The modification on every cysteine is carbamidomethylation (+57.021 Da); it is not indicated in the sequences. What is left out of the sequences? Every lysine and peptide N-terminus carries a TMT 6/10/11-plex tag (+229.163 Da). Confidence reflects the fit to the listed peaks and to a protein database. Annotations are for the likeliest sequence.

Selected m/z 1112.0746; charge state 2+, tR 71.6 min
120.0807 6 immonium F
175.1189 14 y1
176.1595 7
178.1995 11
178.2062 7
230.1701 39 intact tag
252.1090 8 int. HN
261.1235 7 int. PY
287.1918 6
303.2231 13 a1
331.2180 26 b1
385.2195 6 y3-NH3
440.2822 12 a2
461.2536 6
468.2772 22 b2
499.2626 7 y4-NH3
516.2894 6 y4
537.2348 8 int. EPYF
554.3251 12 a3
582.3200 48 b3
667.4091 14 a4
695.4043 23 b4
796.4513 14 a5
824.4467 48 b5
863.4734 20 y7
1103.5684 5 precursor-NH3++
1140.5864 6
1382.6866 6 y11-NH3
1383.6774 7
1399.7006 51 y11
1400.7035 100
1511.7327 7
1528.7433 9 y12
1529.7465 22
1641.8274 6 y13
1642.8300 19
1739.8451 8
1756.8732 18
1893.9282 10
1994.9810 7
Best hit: THNLEPYFESFINNLR
How sure: 0.99
Not ruled out: nothing close
Calculated mass: 2222.1323 Da; Mass error: +1.1 ppm; Share of listed intensity explained: 64%; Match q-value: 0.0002; Neutral mass: 2222.135 Da; Order taken from the database: P6-E9, S10-I12, N13-L15

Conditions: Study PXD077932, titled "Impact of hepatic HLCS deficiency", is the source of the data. Sample: Mus musculus. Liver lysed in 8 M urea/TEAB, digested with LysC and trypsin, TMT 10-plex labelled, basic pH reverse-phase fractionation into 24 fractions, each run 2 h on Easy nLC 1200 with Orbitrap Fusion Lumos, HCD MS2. Sample conditions: run type: fraction series; material: liver; genotype: Hlcs floxed; time: 24 h fasted; tmt mix: eGFP-injected control and iCre-injected Hlcs liver knockout; fraction: 11. The protease here was trypsin. Peptides were fragmented with HCD and the spectra were recorded on Orbitrap Fusion Lumos.